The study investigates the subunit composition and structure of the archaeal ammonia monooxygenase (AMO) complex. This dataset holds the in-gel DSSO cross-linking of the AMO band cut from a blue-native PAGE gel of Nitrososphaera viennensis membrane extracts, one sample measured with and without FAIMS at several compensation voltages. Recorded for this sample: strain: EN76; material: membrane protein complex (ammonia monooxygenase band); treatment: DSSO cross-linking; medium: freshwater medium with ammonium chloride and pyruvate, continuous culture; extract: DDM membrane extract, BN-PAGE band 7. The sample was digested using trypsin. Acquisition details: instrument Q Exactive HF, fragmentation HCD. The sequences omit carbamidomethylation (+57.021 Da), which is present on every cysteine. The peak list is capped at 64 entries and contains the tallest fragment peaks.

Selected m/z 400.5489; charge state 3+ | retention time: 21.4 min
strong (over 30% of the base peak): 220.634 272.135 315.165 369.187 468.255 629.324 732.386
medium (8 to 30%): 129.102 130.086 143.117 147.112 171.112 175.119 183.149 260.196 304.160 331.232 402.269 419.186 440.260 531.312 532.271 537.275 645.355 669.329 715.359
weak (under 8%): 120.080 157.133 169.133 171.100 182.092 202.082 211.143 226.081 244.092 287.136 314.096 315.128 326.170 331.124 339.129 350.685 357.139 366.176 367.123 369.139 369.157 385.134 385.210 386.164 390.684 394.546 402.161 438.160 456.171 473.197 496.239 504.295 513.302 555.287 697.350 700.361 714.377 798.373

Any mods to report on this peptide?
Negative.

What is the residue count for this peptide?
Residues: 11.

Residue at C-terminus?
Lysine (K)

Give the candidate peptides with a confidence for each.
RDPVSNEAAIK
Confidence in the match: near certain, 99%

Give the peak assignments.
y1-H2O+ 129.102; y1-NH3+ 130.086; y1+ 147.112; internal SN 202.082; internal NE-H2O 226.081; internal NE 244.092; y2+ 260.196; b2+ 272.135; internal NEA 315.128; internal SNE 331.124; y3+ 331.232; b3+ 369.187; internal EAAI 385.210; internal NEAA 386.164; b7-H2O++ 390.684; prec-H2O+++ 394.546; internal SNEA 402.161; y4+ 402.269; a4+ 440.260; b4+ 468.255; y5-H2O+ 513.302; y5+ 531.312; b5-H2O+ 537.275; b5+ 555.287; y6+ 645.355; b6+ 669.329; y7-H2O+ 714.377; y7-NH3+ 715.359; y7+ 732.386; b7+ 798.373

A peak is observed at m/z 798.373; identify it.
Identity of m/z 798.373: b7+ - the first 7 residues (RDPVSNE), charge 1+.

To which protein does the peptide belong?
NADH-quinone oxidoreductase subunit N (nuoN, A0A060HFK6), residues 155 to 165.